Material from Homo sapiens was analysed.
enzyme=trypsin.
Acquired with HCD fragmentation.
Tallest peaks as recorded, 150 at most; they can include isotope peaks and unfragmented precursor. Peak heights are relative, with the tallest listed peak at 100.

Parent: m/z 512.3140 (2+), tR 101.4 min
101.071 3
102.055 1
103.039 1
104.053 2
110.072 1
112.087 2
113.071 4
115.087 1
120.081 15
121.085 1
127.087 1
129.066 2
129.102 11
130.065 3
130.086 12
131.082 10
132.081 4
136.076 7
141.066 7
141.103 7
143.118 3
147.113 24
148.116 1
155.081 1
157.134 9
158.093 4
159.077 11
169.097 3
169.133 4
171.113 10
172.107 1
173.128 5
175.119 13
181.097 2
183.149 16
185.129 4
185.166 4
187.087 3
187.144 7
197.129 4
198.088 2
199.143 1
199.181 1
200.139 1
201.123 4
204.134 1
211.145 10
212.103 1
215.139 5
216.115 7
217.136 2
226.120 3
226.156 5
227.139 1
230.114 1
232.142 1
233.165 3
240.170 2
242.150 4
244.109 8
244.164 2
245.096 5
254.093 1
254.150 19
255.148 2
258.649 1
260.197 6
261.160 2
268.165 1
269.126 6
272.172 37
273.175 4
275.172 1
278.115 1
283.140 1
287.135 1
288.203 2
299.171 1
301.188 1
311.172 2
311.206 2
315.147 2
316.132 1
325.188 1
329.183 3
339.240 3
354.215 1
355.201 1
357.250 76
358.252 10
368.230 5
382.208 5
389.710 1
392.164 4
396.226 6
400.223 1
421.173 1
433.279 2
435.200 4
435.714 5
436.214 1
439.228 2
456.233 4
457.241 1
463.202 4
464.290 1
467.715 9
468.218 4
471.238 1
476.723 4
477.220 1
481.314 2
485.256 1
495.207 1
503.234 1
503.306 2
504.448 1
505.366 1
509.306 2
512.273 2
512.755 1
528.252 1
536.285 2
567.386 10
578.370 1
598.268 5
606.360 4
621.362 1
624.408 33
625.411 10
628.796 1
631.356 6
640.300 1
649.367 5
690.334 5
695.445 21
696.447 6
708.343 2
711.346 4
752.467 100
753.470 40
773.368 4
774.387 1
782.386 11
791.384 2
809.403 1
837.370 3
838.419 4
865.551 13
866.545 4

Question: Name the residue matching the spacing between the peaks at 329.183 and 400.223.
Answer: The gap comes to 71.040. The residue that fits is alanine (A), residue mass 71.037.

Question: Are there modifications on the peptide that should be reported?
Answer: No, there is none to report.

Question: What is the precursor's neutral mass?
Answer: 1022.613 Da; that is (m/z − 1.00728) times 2.

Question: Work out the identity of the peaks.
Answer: 147.113 y1 +K, 260.197 y2 +I, 357.250 y3 +P, 567.386 y5 +PI, 624.408 y6 +G, 695.445 y7 +A, 752.467 y8 +G, 865.551 y9 +I, 433.279 y9^2+, 159.077 b2 +GT, 329.183 b4 +IG, 400.223 b5 +A, 129.102 y1-18, 130.086 y1-17, 339.240 y3-18, 141.066 b2-18, 254.150 b3-18, 311.172 b4-18, 382.208 b5-18, 439.228 b6-18, 536.285 b7-18, 649.367 b8-18, 131.082 a2, 244.164 a3, 301.188 a4, 503.306 p-18^2+, 101.071 internal GA-28, 127.087 internal GP-28, 129.066 internal GA, 143.118 internal IG-28, 155.081 internal GP, 171.113 internal IG, 183.149 internal PI-28, 187.144 internal TI-28, 197.129 internal TI-18, 211.145 internal PI, 215.139 internal TI, 226.120 internal AGP, 242.150 internal IGA, 268.165 internal GPI, 283.140 internal GAGP, 299.171 internal IGAG, 148.116 y1 13C, 358.252 y3 13C, 625.411 y6 13C, 696.447 y7 13C, 753.470 y8 13C

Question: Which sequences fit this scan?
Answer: GTIGAGPIPIK
Certainty: 0.99

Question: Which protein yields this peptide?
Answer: Protein MTSS 1 (MTSS1, O43312), residues 602 to 612.